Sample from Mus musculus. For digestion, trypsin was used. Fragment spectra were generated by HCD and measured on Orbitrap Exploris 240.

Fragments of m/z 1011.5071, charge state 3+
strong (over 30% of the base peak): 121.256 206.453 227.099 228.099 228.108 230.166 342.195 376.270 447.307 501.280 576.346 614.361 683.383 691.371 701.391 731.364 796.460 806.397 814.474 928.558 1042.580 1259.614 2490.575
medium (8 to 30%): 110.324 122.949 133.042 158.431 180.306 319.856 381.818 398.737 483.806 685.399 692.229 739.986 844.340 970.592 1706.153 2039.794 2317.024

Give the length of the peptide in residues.
Residues: 23.

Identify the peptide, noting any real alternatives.
[TMT6plex]-N[Deamidated]GVISLIDC[Carbamidomethyl]TLLDEPENLDDEAK[TMT6plex] (prob. 95%)

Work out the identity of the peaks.
376.270 = y1 +K[TMT6plex], 447.307 = y2 +A, 576.346 = y3 +E, 691.371 = y4 +D, 806.397 = y5 +D, 1259.614 = y9, 501.280 = b3 +[TMT6plex]-N[Deamidated]GV, 614.361 = b4 +I, 701.391 = b5 +S, 814.474 = b6 +L, 1042.580 = b8 +ID, 683.383 = b5-H2O, 796.460 = b6-H2O, 227.099 = int(EP), 342.195 = int(LID), 133.042 = immonium C(cam), 230.166 = tag ion

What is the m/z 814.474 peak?
m/z: 814.474 | Ion: b6 | Description: the first 6 residues (NGVISL), charge 1+